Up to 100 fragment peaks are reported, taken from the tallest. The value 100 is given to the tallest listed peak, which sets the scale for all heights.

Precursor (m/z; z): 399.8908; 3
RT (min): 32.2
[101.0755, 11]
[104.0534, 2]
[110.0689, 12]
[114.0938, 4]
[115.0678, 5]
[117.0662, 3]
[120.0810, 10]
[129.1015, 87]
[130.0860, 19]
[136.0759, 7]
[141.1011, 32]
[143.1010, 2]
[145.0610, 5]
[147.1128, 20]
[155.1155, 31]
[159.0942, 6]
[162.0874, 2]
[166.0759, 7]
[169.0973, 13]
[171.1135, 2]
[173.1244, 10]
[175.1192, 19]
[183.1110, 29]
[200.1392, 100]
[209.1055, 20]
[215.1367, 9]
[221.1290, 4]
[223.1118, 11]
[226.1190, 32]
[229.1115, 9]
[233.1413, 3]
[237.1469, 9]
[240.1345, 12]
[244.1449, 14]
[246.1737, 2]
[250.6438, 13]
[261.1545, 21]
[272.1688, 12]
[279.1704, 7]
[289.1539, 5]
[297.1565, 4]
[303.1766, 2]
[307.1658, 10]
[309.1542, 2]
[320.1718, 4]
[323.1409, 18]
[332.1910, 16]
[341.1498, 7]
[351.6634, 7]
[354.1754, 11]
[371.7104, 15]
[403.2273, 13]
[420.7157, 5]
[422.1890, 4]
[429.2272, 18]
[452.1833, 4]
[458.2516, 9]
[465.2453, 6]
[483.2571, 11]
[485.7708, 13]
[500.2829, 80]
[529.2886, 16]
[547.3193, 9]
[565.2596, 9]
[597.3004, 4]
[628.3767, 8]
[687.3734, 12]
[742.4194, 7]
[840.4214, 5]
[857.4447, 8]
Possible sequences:
1) NILDNKPAANK [near certain, 99%]
PTMs: none
Formula: C51H88N16O17
Monoisotopic mass: 1196.6513 Da
Mass error: -0.6 ppm
Share of listed intensity explained: 50%
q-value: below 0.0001
Observed mass: 1196.651 Da
Stretches of unproven order: N1-I2
Identified fragments: 147.1128: y1 | 261.1545: y2 | 332.1910: y3 | 403.2273: y4 | 500.2829: y5 | 250.6438: y5++ | 628.3767: y6 | 742.4194: y7 | 371.7104: y7++ | 857.4447: y8 | 429.2272: y8++ | 485.7708: y9++ | 129.1015: y1-H2O | 130.0860: y1-NH3 | 483.2571: y5-NH3 | 840.4214: y8-NH3 | 420.7157: y8-NH3++ | 200.1392: a2 | 240.1345: PAA internal | 354.1754: PAAN internal

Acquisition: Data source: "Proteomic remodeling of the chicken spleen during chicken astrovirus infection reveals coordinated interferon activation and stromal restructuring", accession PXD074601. Species: Gallus gallus. Recorded for this sample: strain: specific-pathogen-free White Leghorn; material: spleen; time: 4 days post-infection. Digestion of the proteins employed trypsin. The mass spectrometer used for acquisition was Q Exactive.